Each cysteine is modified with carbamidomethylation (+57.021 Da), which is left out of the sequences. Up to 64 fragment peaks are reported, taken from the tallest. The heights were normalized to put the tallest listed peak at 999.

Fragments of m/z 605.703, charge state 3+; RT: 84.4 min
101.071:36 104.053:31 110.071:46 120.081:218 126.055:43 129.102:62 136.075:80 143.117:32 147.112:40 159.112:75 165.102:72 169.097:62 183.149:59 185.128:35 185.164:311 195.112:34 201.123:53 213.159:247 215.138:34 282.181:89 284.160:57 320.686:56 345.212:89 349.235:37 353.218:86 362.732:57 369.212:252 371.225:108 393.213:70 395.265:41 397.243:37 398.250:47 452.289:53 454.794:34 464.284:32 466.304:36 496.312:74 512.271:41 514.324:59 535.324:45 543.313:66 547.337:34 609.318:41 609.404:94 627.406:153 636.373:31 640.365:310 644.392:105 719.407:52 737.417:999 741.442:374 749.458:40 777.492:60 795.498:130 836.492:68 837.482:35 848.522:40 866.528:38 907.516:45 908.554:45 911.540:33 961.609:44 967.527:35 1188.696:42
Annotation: 147.112 = y1; 345.212 = y3; 543.313 = y5; 640.365 = y6; 320.686 = y6^2; 737.417 = y7; 369.212 = y7^2; 836.492 = y8; 907.516 = y9; 1188.696 = y12; 213.159 = b2; 514.324 = b5; 627.406 = b6; 795.498 = b8; 129.102 = y1-H2O; 719.407 = y7-H2O; 496.312 = b5-H2O; 777.492 = b8-H2O; 961.609 = b10-H2O; 185.164 = a2; 169.097 = internal PA; 185.128 = internal AL; 195.112 = internal PP; 201.123 = internal SL; 215.138 = internal LT; 282.181 = internal LPA; 353.218 = internal PALA; 393.213 = internal PPPT; 395.265 = internal LPAL; 452.289 = internal PALAV
Suggested sequence: IVLTSLPALAVPPPTPTK
ID confidence: 99%
Modifications: none
Calculated mass: 1814.0917 Da
Explained intensity: 63%
Backbone bonds with an ion: 11 of 17
Source protein: Deformed epidermal autoregulatory factor 1 homolog (DEAF1, O75398)
Order taken from the database: I1-V2, L3-S5, P7-A8, P14-T15, P16-T17

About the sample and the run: The sample derives from Homo sapiens. Peptides were generated by digestion with trypsin. Method used for fragmentation: HCD.